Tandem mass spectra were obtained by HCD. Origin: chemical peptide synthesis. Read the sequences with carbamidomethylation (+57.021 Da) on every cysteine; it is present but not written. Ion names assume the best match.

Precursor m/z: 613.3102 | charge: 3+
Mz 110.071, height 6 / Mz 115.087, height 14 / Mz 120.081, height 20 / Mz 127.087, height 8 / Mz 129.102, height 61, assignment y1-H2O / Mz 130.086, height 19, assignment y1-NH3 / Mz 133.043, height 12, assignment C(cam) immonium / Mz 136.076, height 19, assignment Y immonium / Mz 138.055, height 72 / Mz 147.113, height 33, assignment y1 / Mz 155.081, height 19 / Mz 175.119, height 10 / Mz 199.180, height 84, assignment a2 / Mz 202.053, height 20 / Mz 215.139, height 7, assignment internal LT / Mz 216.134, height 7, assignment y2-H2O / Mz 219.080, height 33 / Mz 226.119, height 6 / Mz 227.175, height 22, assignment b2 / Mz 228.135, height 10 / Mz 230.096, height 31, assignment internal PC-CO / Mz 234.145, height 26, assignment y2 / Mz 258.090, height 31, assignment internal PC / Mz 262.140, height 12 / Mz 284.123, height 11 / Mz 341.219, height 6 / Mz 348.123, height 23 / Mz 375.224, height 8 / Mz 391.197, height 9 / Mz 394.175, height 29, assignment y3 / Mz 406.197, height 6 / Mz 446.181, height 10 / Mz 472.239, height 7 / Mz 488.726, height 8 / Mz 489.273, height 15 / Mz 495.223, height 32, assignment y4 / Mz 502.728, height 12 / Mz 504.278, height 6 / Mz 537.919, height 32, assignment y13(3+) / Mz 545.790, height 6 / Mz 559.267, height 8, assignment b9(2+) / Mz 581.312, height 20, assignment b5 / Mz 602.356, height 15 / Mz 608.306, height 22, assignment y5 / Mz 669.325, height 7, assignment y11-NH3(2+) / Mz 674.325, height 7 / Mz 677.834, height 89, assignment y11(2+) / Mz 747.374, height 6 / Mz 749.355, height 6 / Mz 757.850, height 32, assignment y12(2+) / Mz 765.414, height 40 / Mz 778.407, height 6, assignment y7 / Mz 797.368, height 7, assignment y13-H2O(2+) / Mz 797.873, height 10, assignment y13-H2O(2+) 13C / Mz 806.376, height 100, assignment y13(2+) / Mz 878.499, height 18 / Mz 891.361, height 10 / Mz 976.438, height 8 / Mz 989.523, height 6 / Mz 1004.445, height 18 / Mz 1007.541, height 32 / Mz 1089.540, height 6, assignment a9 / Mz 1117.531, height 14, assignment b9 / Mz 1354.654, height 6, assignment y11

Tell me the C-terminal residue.
Lysine (K).

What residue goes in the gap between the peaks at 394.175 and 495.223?
Gap of 101.048 observed, consistent with residue mass 101.048 for threonine (T).

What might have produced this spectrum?
LLPCPRCYGILTCSK
How sure: firm, 99%